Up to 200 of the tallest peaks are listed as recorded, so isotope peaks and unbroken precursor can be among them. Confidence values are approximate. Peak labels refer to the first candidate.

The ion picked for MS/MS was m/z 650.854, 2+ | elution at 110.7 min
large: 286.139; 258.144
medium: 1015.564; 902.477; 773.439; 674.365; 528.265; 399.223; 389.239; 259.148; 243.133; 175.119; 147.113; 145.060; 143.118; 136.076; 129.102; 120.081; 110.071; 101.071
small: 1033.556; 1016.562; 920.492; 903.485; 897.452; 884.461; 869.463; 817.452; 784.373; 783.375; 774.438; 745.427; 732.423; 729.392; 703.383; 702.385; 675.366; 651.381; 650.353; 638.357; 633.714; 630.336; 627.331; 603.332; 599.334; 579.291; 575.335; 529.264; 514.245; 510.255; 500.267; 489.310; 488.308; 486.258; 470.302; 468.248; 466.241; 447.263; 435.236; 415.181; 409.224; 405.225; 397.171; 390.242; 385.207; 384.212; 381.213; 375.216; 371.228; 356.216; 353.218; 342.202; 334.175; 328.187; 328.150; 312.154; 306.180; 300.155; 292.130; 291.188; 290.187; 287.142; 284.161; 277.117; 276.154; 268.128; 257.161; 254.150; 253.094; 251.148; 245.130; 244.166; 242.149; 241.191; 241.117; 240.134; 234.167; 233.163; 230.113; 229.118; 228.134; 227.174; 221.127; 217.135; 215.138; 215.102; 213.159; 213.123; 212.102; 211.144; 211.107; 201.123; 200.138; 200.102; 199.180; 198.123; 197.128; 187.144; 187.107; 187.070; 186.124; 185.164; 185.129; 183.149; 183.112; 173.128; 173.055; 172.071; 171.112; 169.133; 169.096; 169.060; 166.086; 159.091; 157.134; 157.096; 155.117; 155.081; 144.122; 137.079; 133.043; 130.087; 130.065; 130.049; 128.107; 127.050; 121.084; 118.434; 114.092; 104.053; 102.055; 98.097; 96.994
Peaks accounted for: 147.113 y1 +K, 276.154 y2 +E, 389.239 y3 +L, 488.308 y4 +V, 603.332 y5 +D, 674.365 y6 +A, 773.439 y7 +V, 902.477 y8 +E, 1015.564 y9 +L, 173.055 b1 +[Carbamidomethyl]-D, 286.139 b2 +L, 399.223 b3 +L, 528.265 b4 +E, 627.331 b5 +V, 129.102 y1-H2O, 130.087 y1-NH3, 884.461 y8-H2O, 268.128 b2-H2O, 381.213 b3-H2O, 510.255 b4-H2O, 145.060 a1, 258.144 a2, 371.228 a3, 500.267 a4, 599.334 a5, 143.118 internal VA-CO, 171.112 internal VA, 185.164 internal VL-CO, 187.070 internal AD, 187.107 internal DV-CO, 199.180 internal LL-CO, 201.123 internal EV-CO, 211.107 internal EV-H2O, 213.159 internal VL, 215.102 internal DV, 215.138 internal LE-CO, 227.174 internal LL, 229.118 internal EV, 243.133 internal LE, 300.155 internal EVA, 328.187 internal DVL, 342.202 internal LEV, 356.216 internal LLE, 385.207 internal VADV, 415.181 internal EVAD, 102.055 imm E, 144.122 internal VA-CO isotope, 259.148 a2 isotope, 287.142 b2 isotope, 390.242 y3 isotope, 489.310 y4 isotope, 529.264 b4 isotope, 675.366 y6 isotope, 774.438 y7 isotope, 903.485 y8 isotope, 1016.562 y9 isotope
Putative peptide: [Carbamidomethyl]-DLLEVADVLEK, moderate, 80%; alternatively other, very low, 20%

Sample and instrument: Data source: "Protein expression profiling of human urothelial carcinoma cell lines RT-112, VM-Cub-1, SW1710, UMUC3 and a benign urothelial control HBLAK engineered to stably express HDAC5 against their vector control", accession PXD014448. The sample was prepared from Homo sapiens. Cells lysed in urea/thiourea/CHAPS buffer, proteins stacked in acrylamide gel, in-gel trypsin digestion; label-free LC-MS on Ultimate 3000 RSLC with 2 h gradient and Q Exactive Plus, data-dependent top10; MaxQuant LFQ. Experimental condition: strain: UM-UC-3; material: cultured cells; genotype: HDAC5 overexpression (lentiviral); health: urothelial carcinoma; medium: DMEM GlutaMAX with 10% fetal calf serum. The digestion used trypsin. Note that fragmentation was by HCD.